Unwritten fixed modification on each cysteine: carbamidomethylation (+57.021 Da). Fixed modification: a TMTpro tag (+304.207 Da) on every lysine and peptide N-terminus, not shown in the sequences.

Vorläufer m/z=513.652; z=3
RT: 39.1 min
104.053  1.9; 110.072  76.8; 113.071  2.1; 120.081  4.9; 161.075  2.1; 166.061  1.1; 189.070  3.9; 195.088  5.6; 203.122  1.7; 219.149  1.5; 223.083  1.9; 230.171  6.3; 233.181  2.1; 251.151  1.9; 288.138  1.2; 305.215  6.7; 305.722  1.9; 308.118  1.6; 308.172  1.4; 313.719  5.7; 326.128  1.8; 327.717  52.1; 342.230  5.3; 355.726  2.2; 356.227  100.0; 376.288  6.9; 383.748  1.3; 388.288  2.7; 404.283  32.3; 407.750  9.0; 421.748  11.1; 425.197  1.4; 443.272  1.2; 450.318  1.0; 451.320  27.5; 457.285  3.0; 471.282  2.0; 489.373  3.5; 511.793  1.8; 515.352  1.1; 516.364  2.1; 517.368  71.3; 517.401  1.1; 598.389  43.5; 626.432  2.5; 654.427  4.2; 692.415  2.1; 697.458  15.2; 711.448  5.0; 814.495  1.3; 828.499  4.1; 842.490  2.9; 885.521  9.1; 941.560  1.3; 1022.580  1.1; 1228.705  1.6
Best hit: VLHGMVFK
P(correct): 99%
Alternatives: nothing close
Modifications: only the fixed ones
Calculated mass: 1537.9300 Da
Bond coverage: 7 of 7
Protein's organism: Homo sapiens
Interpreted peaks: 104.053 -> imm M, 110.072 -> imm H, 120.081 -> imm F, 161.075 -> int GM-CO, 189.070 -> int GM, 195.088 -> int HG, 251.151 -> int LH, 288.138 -> int GMV, 305.215 -> tag ion, 308.172 -> int LHG, 326.128 -> int HGM, 327.717 -> b3++, 356.227 -> b4++, 376.288 -> a1, 404.283 -> b1, 421.748 -> b5++, 425.197 -> int HGMV, 451.320 -> y1, 471.282 -> b6++, 489.373 -> a2, 511.793 -> y6++, 517.368 -> b2, 598.389 -> y2, 626.432 -> a3, 654.427 -> b3, 697.458 -> y3, 711.448 -> b4, 814.495 -> a5, 828.499 -> y4, 842.490 -> b5, 885.521 -> y5, 941.560 -> b6, 1022.580 -> y6

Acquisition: Sample species: Homo sapiens. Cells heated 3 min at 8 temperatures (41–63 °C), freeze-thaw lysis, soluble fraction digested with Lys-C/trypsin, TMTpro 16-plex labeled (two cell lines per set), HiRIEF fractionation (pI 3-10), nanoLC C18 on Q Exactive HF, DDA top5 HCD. Proteolysis was carried out with trypsin. Instrument used: Q Exactive HF. Fragmentation used: HCD.